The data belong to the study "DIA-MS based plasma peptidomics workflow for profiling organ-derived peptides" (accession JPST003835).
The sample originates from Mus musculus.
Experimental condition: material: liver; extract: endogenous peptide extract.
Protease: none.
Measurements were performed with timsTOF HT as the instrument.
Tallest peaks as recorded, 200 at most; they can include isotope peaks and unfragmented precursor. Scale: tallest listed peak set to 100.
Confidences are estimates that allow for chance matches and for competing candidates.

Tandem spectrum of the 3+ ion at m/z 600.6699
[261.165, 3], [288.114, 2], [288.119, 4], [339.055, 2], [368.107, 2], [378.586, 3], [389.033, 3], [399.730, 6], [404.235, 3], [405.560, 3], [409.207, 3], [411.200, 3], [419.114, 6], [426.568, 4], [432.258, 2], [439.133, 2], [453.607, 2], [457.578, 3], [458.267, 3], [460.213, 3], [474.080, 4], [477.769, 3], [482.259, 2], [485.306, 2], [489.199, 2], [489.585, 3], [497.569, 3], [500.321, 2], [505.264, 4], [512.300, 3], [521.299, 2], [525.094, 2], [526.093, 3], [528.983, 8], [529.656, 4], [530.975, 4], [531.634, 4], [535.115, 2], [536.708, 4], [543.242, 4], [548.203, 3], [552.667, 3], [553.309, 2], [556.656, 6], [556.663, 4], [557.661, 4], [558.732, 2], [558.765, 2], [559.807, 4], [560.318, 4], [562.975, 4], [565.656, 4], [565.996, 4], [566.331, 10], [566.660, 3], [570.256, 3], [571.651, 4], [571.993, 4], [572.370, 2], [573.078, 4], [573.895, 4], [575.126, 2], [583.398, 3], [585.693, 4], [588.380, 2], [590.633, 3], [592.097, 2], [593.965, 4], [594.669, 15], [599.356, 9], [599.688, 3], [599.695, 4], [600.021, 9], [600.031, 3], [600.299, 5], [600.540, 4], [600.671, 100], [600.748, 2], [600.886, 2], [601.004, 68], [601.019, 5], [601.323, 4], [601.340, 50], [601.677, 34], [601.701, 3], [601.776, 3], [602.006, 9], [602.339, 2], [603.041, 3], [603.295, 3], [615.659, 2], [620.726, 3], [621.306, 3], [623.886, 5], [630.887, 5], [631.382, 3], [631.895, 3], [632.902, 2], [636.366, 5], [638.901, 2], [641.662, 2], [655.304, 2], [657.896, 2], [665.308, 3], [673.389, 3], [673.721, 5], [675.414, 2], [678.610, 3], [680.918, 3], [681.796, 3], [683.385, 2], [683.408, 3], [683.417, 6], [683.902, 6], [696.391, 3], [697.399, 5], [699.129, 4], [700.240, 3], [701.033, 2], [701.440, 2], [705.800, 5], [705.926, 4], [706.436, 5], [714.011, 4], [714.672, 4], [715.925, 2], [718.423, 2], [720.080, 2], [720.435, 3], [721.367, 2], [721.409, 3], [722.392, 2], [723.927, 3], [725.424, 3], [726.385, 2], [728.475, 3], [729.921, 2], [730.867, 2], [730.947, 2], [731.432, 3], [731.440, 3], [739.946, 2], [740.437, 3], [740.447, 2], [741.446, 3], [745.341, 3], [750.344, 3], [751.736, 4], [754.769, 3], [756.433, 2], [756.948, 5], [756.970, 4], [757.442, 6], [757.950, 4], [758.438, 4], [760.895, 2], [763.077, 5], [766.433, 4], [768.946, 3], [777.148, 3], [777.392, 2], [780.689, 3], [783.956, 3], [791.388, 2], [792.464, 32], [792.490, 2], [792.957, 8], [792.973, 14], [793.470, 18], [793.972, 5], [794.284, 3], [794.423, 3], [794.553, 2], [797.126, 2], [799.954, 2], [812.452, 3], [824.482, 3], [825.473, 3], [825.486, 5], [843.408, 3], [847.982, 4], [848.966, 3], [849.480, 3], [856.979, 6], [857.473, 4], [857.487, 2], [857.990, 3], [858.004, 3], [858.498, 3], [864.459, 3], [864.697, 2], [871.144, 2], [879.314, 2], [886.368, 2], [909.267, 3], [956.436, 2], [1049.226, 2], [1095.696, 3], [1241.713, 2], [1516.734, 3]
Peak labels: 288.12 b3, 404.24 y7-NH3²⁺, 594.67 precursor-H2O³⁺, 600.67 precursor³⁺, 601.00 precursor³⁺ iso1, 601.34 precursor³⁺ iso2, 601.68 precursor³⁺ iso3, 673.39 b12²⁺, 683.41 y12²⁺, 696.39 y6, 723.93 b13²⁺, 756.95 y13²⁺, 783.96 y14-NH3²⁺, 792.46 y14²⁺, 792.97 y14²⁺ iso1, 793.47 y14²⁺ iso2, 793.97 y14²⁺ iso3, 824.48 y7, 847.98 b15²⁺, 856.98 y15²⁺, 857.47 y15²⁺ iso1, 857.49 y15²⁺ iso1, 857.99 y15²⁺ iso2, 858.50 y15²⁺ iso3
Rank 1: SEAFGKVKEKLKTTFS
Certainty: high
Modifications: none; Formula: C82H134N20O25; Calculated monoisotopic mass: 1798.9829 Da; Mass error: +2.8 ppm; Share of listed intensity explained: 40%; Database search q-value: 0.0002; Taxon: Mus musculus; Stretches of unproven order: G5-E9, L11-K12, T14-F15